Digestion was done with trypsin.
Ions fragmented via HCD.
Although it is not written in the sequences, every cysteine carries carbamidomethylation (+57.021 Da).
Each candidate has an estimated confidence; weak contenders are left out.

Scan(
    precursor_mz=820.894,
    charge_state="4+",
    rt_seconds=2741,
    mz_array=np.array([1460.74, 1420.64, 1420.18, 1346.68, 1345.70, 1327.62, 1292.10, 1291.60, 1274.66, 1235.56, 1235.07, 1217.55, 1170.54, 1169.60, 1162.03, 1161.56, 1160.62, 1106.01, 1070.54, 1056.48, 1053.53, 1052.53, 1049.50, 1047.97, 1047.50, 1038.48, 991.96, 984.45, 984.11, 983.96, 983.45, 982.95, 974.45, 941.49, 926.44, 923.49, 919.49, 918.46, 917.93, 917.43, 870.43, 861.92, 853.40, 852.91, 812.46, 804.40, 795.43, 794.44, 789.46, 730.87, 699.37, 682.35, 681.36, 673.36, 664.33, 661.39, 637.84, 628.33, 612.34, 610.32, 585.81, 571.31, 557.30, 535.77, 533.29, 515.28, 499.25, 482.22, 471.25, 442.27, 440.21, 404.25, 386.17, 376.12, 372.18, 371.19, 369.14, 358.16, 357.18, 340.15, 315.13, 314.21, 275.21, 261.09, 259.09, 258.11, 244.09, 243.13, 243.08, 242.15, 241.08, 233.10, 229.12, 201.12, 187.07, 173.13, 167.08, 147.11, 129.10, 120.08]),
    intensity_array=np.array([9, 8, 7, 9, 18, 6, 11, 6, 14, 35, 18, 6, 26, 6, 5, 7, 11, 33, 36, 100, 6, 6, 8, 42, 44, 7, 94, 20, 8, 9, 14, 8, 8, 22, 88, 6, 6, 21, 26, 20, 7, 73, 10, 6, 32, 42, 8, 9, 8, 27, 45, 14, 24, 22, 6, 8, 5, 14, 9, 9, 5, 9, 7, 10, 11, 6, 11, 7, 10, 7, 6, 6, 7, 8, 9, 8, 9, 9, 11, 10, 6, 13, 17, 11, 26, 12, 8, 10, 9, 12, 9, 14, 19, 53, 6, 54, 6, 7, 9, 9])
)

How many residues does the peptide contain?
Residues: 28.

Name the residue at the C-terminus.
Lysine (K).

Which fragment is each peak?
1056.48 = y17++; 991.96 = y16++; 926.44 = y15++; 861.92 = y14++; 173.13 = a2; 201.12 = b2; 699.37 = b7; 1047.97 = y17-NH3++; 804.40 = y13++; 1070.54 = b10; 1106.01 = y18++; 812.46 = b8; 730.87 = y12++; 259.09 = int EE; 1170.54 = y19++; 917.93 = y15-NH3++; 681.36 = b7-H2O; 941.49 = b9; 673.36 = y11++; 917.43 = y15-H2O++; 229.12 = int EV; 1345.70 = y11; 1235.07 = y20++; 275.21 = y2; 983.45 = y16-NH3++; 682.35 = b7-NH3; 1274.66 = y10; 233.10 = int EM-CO; 628.33 = b6; 314.21 = b3; 242.15 = int LQ; 258.11 = int EQ; 261.09 = int EM; 1160.62 = y9; 357.18 = int LQD; 533.29 = y4; 1292.10 = y21++ 13C; 340.15 = int EEV-H2O; 243.13 = int IE; 853.40 = y14-NH3++; 241.08 = int EE-H2O; 610.32 = b6-H2O; 129.10 = y1-H2O; 372.18 = int IEE; 243.08 = int EM-H2O; 358.16 = int EEV; 120.08 = F immonium; 794.44 = b8-H2O; 1460.74 = y12; 371.19 = int DAAI; 244.09 = int QD; 789.46 = y6; 661.39 = y5; 795.43 = b8-NH3; 376.12 = int MED; 982.95 = y16-H2O++; 442.27 = b4; 557.30 = b5; 386.17 = int QDAA; 147.11 = y1; 1169.60 = b11; 1053.53 = b10-H2O 13C; 1052.53 = b10-H2O; 923.49 = b9-H2O; 315.13 = int QDA; 404.25 = y3; 187.07 = int DA; 515.28 = y4-H2O; 852.91 = y14-H2O++; 1291.60 = y21++; 1162.03 = y19-NH3++; 637.84 = y10++

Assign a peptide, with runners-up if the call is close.
  SLLQDAAIEEVEMEDFDANIEEQKEEKK [high, 99%]